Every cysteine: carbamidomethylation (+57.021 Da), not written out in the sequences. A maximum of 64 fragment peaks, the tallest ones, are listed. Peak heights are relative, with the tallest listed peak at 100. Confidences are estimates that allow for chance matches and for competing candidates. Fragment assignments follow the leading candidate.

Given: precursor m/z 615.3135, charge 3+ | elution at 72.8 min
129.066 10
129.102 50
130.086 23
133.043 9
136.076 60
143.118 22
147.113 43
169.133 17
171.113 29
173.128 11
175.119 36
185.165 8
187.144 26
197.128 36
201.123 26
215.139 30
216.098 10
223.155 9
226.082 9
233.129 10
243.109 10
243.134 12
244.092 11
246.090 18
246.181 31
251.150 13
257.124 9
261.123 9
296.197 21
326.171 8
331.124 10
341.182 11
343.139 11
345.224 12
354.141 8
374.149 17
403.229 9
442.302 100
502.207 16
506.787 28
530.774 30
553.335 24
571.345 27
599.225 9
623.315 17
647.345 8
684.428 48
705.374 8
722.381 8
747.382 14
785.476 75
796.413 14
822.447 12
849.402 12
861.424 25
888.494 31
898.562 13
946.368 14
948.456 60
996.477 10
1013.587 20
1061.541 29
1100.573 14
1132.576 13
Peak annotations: 129.102 y1-H2O, 130.086 y1-NH3, 147.113 y1, 173.128 y3 2+, 246.090 b2, 246.181 y2, 296.197 internal PVV, 326.171 internal EPV, 331.124 internal SQD, 374.149 b3, 442.302 y4, 502.207 b4, 553.335 y5-H2O, 571.345 y5, 599.225 b5-NH3, 684.428 y6, 785.476 y7, 898.562 y8, 946.368 b8, 1013.587 y9
Plausible peptides:
- MNQQNSQDLTLEPVVK | confident, 99%
Molecular formula: C77H130N22O28S; Calculated monoisotopic mass: 1842.9146 Da; Mass error: +2.2 ppm; Bonds covered: 12 of 15; Protein: Heat shock protein 4a (HSPA4, A0A671TS18); Protein's organism: Sparus aurata; Order taken from the database: M1-N2, N5-Q7
Looks chimeric with: LHVSDAVQFSDANSISR/3 at m/z 615.97, with 175.119 y1, 251.150 b2, 623.315 b6, 647.345 y6, 722.381 b7, 849.402 y8, 996.477 y9

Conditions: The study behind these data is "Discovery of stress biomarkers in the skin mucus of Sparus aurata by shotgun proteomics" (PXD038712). The sample under study is from Sparus aurata. Recorded for this sample: material: skin mucus; treatment: hypoxia. Protease: trypsin. The data come from Q Exactive.